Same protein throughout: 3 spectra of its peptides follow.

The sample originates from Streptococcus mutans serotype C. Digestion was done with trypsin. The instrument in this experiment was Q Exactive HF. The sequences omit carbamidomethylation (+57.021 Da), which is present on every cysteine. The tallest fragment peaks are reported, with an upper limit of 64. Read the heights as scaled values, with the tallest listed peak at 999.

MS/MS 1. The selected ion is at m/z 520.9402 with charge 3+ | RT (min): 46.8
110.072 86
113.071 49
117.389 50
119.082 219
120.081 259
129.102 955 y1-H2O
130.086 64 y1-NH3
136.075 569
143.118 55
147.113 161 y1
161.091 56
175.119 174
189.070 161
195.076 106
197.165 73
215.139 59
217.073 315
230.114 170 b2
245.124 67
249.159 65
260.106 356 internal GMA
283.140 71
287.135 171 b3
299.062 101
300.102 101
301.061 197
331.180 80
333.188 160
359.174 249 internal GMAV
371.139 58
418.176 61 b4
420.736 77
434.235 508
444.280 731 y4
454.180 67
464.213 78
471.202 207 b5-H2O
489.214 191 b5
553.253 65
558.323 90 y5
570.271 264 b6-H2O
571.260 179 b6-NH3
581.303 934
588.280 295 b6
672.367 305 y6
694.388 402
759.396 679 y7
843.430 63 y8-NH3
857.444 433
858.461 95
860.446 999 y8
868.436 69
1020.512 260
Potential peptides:
1. TQGMAVITSNNPSLK 99%

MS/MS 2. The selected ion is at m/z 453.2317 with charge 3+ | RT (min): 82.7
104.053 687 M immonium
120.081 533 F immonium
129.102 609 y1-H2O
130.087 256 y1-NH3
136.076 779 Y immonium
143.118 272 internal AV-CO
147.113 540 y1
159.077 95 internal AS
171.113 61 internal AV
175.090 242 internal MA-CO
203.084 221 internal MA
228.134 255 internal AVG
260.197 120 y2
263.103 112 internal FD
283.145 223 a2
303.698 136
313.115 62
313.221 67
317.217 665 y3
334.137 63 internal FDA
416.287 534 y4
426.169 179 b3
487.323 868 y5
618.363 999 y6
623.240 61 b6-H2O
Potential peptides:
1. YFDASGVMAVGLK 99%

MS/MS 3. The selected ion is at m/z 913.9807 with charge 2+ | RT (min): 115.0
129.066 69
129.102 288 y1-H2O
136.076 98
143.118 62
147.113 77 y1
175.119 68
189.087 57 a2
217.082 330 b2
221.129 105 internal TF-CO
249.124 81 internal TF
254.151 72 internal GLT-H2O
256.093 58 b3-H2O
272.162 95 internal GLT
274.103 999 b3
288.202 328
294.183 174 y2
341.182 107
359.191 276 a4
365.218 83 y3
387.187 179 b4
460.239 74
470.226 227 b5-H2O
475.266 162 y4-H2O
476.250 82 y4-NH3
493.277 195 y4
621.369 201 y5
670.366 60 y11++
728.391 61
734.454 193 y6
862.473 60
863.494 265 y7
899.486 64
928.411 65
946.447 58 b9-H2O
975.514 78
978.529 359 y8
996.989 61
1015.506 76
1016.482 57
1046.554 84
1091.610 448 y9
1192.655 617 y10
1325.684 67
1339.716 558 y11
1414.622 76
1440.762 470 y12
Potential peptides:
1. TDGLTFTLDELKQAFK 99%

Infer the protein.
Glucosyltransferase-S (gtfD, P49331).

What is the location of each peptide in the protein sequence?
TDGLTFTLDELKQAFK (603-618), TQGMAVITSNNPSLK (735-749), YFDASGVMAVGLK (1194-1206).

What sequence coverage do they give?
3% coverage, from 44 of 1462 residues.